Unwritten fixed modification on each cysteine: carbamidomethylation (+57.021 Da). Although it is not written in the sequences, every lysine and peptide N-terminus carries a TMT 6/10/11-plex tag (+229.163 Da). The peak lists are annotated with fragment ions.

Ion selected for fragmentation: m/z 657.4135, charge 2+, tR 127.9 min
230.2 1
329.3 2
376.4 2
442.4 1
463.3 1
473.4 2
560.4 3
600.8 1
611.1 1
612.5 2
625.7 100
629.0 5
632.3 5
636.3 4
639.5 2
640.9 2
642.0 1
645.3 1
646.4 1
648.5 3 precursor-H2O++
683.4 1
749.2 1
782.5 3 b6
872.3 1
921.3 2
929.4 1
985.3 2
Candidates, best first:
  VLGLAVM[+15.9949]PLR (confidence 90%)
Molecular formula: C57[13C]4H109N14[15N]O14S
Calculated monoisotopic mass: 1312.8104 Da
Mass error: +1.6 ppm
Cleavages seen: 1 of 9
Protein match: Protein unc-13 homolog B (UNC13B, O14795)
Organism: Homo sapiens

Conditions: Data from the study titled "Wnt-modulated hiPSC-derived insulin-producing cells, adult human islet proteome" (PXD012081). The sample comes from Homo sapiens. Sample conditions: run type: fraction series; material: hiPSC-derived pancreatic endocrine cells and adult pancreatic islets (mixed in TMT pool); extract: basic pH reversed-phase peptide fraction. The sample was digested using trypsin. Fragmentation was carried out by CID, with Orbitrap Fusion as the instrument. Fragment masses are of low resolution, good to about 0.5 m/z.